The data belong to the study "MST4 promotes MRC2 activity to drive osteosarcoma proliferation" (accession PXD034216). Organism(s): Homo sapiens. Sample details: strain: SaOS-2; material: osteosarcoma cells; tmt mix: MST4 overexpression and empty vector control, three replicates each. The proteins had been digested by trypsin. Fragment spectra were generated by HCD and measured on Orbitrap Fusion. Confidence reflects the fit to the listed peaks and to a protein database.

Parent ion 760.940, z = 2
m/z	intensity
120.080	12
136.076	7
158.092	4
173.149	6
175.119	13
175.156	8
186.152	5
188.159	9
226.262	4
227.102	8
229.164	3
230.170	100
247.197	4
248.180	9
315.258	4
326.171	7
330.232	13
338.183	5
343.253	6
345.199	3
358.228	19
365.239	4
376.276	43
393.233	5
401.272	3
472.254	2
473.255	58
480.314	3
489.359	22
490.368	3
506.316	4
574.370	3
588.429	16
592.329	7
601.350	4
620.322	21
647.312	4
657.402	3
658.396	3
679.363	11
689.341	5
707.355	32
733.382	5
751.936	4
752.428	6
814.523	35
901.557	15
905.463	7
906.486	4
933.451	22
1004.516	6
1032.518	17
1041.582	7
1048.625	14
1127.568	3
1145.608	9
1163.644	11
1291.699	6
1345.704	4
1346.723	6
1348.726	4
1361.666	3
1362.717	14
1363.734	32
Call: (+229.16)-QDFSPEVLK(+229.16) 99%
PTMs: a TMT 6/10/11-plex tag on the N-terminus and a TMT 6/10/11-plex tag on K9 | Molecular formula: C64[13C]8H115N13[15N]2O20 | Calculated monoisotopic mass: 1519.8652 Da | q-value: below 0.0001 | Taxon: Homo sapiens | Order taken from the database: P5-E6
Peak labels: imm(F) 120.080, internal-PE 227.102, whole tag 230.170, internal-PEV 326.171, a1 330.232, b1 358.228, y1 376.276, b2 473.255, y2 489.359, y3 588.429, a3 592.329, b3 620.322, a4 679.363, b4-H2O 689.341, b4 707.355, precursor-H2O++ 751.936, precursor-NH3++ 752.428, y5 814.523, y6 901.557, b6 933.451, b7 1032.518, y7 1048.625, b8 1145.608, y8 1163.644